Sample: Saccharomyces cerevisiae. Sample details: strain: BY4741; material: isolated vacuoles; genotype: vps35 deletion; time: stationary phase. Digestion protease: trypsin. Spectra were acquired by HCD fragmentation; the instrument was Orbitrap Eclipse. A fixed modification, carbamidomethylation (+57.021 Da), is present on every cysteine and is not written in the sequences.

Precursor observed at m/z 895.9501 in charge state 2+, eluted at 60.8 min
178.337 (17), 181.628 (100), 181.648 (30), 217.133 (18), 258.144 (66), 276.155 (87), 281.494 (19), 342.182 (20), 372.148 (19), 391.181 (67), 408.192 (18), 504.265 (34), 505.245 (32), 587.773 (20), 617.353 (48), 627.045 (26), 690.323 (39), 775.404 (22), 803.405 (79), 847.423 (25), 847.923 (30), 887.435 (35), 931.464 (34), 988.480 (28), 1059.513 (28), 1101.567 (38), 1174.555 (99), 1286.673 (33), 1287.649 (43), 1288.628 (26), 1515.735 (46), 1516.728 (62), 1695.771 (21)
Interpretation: PPFYNAIQQDLLDEK, probability 0.99
Mods: none | Chemical formula: C82H123N19O26 | Theoretical neutral mass: 1789.8887 Da | Mass error: -1.7 ppm | Intensity explained: 77% | Bond coverage: 11 of 14 | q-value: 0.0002 | Precursor neutral mass: 1789.886 Da | Peptide ends: one end was not made by the enzyme
Fragment ions:
b10	1174.555
y2	276.155
b7	803.405
y3	391.181
y2-H2O	258.144
b13 isotope	1516.728
y5	617.353
b13	1515.735
b11	1287.649
b6	690.323
y9	1101.567
parent-NH3++	887.435
b8	931.464
y4	504.265
y11	1286.673
b4	505.245
y14++ isotope	847.923
y8	988.480
b9	1059.513
y14++	847.423
b3	342.182
internal QQD	372.148
internal PFY	408.192